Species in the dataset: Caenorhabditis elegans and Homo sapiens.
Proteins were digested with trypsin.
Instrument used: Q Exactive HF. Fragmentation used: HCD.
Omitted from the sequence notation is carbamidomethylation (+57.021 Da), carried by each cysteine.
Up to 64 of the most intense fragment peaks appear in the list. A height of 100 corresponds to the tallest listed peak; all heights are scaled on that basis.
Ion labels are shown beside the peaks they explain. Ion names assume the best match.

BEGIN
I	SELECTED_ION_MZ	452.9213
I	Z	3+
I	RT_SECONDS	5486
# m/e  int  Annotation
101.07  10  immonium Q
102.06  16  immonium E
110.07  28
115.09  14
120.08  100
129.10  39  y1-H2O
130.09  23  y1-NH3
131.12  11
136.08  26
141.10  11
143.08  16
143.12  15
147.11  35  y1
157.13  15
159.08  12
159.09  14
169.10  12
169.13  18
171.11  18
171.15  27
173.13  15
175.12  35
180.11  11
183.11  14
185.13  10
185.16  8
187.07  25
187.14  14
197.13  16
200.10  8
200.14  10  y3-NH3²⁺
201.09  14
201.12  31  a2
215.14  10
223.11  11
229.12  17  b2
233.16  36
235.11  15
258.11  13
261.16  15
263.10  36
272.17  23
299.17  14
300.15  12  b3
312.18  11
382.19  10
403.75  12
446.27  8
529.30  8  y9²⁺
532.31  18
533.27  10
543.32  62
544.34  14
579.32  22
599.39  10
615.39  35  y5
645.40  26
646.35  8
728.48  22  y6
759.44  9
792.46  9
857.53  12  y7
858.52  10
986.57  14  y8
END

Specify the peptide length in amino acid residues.
Residue count: 12.

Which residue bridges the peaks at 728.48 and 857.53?
Measured gap 129.05 versus residue mass 129.04: a match to glutamate (E).

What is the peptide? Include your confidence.
IDAAEEIAQLRK (99%)

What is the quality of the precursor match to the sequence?
The mass error is +0.9 ppm, as the calculated m/z is 452.9209.

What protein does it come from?
Anillin-like protein 2 (ani-2, Q09994, Caenorhabditis elegans), residues 345 to 356.

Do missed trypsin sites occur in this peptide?
The peptide has 1, after R11.